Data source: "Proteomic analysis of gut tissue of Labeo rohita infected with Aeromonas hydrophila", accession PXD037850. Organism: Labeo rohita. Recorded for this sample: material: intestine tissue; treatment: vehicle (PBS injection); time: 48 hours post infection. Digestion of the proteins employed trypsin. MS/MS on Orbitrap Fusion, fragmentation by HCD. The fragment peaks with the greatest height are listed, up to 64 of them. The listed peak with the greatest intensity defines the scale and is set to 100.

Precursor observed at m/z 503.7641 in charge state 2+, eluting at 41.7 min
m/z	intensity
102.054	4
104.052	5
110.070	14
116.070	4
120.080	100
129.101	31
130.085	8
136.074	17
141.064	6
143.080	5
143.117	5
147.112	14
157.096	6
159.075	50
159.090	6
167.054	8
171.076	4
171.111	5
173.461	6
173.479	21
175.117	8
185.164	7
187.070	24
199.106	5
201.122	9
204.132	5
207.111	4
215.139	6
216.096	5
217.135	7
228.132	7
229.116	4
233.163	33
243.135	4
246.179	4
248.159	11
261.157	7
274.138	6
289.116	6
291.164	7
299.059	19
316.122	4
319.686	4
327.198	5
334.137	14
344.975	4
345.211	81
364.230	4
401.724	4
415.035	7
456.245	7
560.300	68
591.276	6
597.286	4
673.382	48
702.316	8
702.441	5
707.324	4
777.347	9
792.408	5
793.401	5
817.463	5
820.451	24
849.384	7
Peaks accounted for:
- imm F, 120.08
- y1-H2O, 129.10
- y1-NH3, 130.09
- y1, 147.11
- a2, 159.08
- internal-PT-CO, 171.11
- b2, 187.07
- internal-PT, 199.11
- internal-IS, 201.12
- internal-SQ, 216.10
- y4-H2O 2+, 228.13
- internal-FI-CO, 233.16
- y2, 248.16
- internal-FI, 261.16
- y3-H2O, 327.20
- b3, 334.14
- y3, 345.21
- y7-H2O 2+, 401.72
- y4-NH3, 456.25
- y5, 560.30
- y6, 673.38
- y7, 820.45
Hits:
- DAFISQPTK (99%)
PTMs: none | Calculated mass: 1005.5131 Da | Matched intensity: 67% | Backbone bonds with an ion: 6 of 8 | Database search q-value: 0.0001 | From protein: Collagen alpha-1(XII) chain (ROHU_008913, A0A498M2L1) | Organism: Labeo rohita